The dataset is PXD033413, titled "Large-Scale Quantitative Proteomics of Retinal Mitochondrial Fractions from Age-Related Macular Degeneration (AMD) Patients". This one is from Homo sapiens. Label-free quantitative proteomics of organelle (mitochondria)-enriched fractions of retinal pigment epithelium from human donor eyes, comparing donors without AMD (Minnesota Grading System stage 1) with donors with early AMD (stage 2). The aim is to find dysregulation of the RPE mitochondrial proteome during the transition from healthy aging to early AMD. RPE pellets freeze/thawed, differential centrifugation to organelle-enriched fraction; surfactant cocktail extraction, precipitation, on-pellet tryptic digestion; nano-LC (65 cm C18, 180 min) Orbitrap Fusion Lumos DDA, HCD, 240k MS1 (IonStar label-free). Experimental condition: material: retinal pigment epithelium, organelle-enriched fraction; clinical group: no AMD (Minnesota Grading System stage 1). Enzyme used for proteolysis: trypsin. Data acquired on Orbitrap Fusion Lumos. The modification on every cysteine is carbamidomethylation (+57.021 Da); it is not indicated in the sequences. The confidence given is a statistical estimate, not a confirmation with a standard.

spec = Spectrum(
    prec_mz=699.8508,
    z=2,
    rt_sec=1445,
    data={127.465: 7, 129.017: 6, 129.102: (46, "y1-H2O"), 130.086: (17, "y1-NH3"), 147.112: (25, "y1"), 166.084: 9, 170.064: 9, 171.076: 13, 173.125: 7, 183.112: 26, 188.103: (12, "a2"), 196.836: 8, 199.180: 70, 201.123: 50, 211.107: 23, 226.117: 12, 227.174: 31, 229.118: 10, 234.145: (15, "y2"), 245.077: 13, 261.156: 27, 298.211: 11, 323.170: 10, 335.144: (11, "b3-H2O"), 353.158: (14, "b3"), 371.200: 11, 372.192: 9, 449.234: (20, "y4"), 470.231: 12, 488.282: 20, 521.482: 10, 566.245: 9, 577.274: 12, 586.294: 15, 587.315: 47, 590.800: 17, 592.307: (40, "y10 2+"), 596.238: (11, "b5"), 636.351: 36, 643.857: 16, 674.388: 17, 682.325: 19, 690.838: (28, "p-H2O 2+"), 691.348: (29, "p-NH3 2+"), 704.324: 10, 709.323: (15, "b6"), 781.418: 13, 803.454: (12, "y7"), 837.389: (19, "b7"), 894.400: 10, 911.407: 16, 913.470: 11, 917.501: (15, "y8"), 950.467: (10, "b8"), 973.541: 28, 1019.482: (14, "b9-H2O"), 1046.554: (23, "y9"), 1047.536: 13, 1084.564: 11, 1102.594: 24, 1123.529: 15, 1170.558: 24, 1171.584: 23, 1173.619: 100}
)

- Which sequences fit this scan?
  NTHENIQLSQSK
Conf.: secure, 99%